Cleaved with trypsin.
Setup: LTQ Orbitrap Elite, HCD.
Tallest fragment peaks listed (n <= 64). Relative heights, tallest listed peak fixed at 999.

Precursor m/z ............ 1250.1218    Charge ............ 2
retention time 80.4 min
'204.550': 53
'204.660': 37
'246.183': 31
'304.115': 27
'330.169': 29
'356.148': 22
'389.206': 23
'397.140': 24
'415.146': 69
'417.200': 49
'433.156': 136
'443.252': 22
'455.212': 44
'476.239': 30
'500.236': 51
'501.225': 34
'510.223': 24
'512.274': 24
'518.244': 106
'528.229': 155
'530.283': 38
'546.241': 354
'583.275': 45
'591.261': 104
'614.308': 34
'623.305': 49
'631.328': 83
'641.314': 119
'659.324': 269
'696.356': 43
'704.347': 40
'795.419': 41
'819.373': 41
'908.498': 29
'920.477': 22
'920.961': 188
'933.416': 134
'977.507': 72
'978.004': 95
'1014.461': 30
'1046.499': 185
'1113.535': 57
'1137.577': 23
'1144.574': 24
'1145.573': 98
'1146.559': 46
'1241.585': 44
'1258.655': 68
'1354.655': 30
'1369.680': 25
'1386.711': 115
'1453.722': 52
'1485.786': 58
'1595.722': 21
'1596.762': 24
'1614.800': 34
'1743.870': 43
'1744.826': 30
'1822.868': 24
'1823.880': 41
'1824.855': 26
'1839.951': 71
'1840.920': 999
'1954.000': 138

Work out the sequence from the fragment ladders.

From precursor m/z 1250.1218 and charge 2+, the neutral mass comes to 2498.229 Da.

y ladder, read from the C-terminal end, beginning with water plus a proton (19.018):
y2 246.183: +227.165 = tentatively K + V, order unknown
y4 476.239: +230.056 = possibly D + D
y5 591.261: +115.022 = possibly D
y6 704.347: +113.086 = L/I
y7 819.373: +115.026 = D
y8 933.416: +114.043 = N
y9 1046.499: +113.083 = L/I
y10 1145.573: +99.074 = V
y11 1258.655: +113.082 = L/I
y12 1386.711: +128.056 = Q
y13 1485.786: +99.075 = V
y15 1743.870: +258.084 = possibly E + E
y16 1840.920: +97.050 = P
y17 1954.000: +113.080 = L/I
From the end of the y ladder to the whole peptide (MH+): 545.24 = an open gap

Reading the b ions from the N-terminus, with a proton (1.007) as the start:
b(n) 433.156: +432.149 = an open gap
b(n) 546.241: +113.085 = L/I
b(n) 659.324: +113.083 = L/I
b(n) 1014.461: +355.137 = an open gap
b(n) 1113.535: +99.074 = V
b(n) 1241.585: +128.050 = Q

Reading, N- to C-terminus: <432.149>LLP<258.084>VQLVLNDL<115.022><230.056><227.165> (unresolved stretches are given as masses). Read L as L or I.

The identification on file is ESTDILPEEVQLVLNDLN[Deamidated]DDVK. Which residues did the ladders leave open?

The gap of 432.149 is ESTD, calculated 432.149.
The gap of 258.084 is EE, calculated 258.085.
The gap of 115.022 is N[Deamidated], calculated 115.027.
The gap of 230.056 is DD, calculated 230.054.
The gap of 227.165 is VK, calculated 227.163.
Total: 2498.228 Da calculated, 2498.229 Da from the precursor.

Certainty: near certain, 98%
Explained peaks: 1840.920 = y16, 546.241 = b5, 659.324 = b6, 920.961 = y16^2+, 1046.499 = y9, 528.229 = b5-18, 1954.000 = y17, 433.156 = b4, 933.416 = y8, 641.314 = b6-18, 1386.711 = y12, 518.244 = a5, 591.261 = y5, 1145.573 = y10, 978.004 = y17^2+ 13C, 631.328 = a6, 977.507 = y17^2+, 415.146 = b4-18, 1258.655 = y11, 1485.786 = y13, 1113.535 = b10, 417.200 = int. STDI, 583.275 = int. PEEVQ, 455.212 = int. PEEV, 1241.585 = b11, 1743.870 = y15, 696.356 = int. PEEVQL, 819.373 = y7, 1823.880 = y16-17, 704.347 = y6, 246.183 = y2, 476.239 = y4, 1014.461 = b9, 330.169 = int. TDI, 304.115 = int. STD, 1369.680 = y12-17, 356.148 = int. PEE, 443.252 = int. TDIL